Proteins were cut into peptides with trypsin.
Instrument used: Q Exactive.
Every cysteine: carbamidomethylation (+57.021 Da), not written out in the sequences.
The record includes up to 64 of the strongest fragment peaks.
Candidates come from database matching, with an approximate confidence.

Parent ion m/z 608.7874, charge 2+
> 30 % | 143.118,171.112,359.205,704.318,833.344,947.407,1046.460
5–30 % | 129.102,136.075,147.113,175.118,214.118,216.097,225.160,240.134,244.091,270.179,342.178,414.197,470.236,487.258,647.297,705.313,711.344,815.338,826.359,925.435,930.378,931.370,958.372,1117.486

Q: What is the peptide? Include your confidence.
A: VAVNEGCQPSR
How sure: firm, 99%

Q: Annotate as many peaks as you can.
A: 143.118 -> a2 | 171.112 -> b2 | 175.118 -> y1 | 214.118 -> internal VN | 216.097 -> internal NE-CO | 244.091 -> internal NE | 270.179 -> b3 | 342.178 -> y3-NH3 | 359.205 -> y3 | 414.197 -> internal AVNE | 470.236 -> y4-NH3 | 487.258 -> y4 | 647.297 -> y5 | 704.318 -> y6 | 815.338 -> y7-H2O | 833.344 -> y7 | 930.378 -> y8-NH3 | 947.407 -> y8 | 1046.460 -> y9 | 1117.486 -> y10

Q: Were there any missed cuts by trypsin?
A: No site was missed.

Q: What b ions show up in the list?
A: b2 and b3.

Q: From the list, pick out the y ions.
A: y1, y3, y4, y5, y6, y7, y8, y9 and y10.